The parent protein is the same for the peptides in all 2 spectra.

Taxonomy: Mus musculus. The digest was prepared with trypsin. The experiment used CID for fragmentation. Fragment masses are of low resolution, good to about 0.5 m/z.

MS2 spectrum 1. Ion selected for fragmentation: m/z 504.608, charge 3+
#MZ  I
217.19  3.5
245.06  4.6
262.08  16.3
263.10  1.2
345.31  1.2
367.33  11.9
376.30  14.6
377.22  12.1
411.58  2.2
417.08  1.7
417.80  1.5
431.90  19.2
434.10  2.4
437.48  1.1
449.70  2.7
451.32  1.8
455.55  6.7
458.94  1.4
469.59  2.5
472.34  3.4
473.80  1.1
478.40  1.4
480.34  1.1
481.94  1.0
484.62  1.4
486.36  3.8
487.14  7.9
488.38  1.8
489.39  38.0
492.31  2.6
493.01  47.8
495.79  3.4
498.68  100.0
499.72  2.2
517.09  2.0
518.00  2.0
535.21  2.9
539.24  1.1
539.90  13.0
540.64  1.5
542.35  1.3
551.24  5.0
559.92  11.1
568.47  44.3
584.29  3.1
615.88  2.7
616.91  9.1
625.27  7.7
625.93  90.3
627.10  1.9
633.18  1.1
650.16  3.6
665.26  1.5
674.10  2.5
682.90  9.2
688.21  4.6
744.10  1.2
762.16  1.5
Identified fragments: y1 at 376.30; y2²⁺ at 367.33; y3²⁺ at 431.90; y4²⁺ at 489.39; y5²⁺ at 539.90; y6²⁺ at 568.47; y7²⁺ at 625.93; y8²⁺ at 682.90; b2 at 262.08; b4 at 434.10; b5 at 535.21; b6 at 650.16; y7-H2O²⁺ at 616.91; b2-NH3 at 245.06; prec-H2O³⁺ at 498.68
ID: FNDGTDEK[TMT6plex]K[TMT6plex]
Probability correct: 0.99

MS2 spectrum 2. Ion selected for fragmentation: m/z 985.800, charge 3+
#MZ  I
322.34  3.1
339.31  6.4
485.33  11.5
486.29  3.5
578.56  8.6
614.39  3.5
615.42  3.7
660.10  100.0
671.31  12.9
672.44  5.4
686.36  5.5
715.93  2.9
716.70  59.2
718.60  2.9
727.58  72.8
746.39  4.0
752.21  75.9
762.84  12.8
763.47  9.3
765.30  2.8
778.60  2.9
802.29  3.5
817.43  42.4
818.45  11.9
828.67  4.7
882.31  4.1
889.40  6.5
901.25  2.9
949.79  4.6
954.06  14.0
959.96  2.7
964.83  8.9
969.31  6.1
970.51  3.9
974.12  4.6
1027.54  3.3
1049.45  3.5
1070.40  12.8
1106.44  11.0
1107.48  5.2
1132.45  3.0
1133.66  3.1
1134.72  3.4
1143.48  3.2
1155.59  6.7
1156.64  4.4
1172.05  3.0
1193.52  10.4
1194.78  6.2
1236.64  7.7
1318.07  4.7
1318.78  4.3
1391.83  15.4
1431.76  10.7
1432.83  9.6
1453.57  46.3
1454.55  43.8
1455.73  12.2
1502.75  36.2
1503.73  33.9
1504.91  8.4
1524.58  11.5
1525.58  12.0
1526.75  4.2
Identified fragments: y3 at 485.33; y4 at 614.39; y5 at 671.31; y6 at 802.29; y7 at 889.40; y8 at 1049.45; y9 at 1106.44; y10 at 1193.52; y12 at 1453.57; y12²⁺ at 727.58; y13 at 1524.58; y13²⁺ at 762.84; y16²⁺ at 964.83; y18²⁺ at 1070.40; b6 at 746.39; b7 at 817.43; b9 at 1027.54; b10 at 1155.59; b10²⁺ at 578.56; b11 at 1318.78; b11²⁺ at 660.10; b12 at 1431.76; b12²⁺ at 716.70; b13 at 1502.75; b13²⁺ at 752.21; b17²⁺ at 954.06; y3 iso1 at 486.29; y5 iso1 at 672.44; b7 iso1 at 818.45; y9 iso1 at 1107.48; b10 iso1 at 1156.64; b12 iso1 at 1432.83; y12 iso1 at 1454.55; b13 iso1 at 1503.73; y13 iso1 at 1525.58
ID: [TMT6plex]-ATASDAAPLQYLAPYSGC[Carbamidomethyl]SMGEYFR
Probability correct: 0.99

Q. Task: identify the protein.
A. ATP synthase F(1) complex subunit alpha, mitochondrial (Atp5f1a, Q03265).

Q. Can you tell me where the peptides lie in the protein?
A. FNDGTDEKK (232-240), ATASDAAPLQYLAPYSGCSMGEYFR (277-301).

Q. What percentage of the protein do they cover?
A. covered=34; length=553 residues; coverage=6%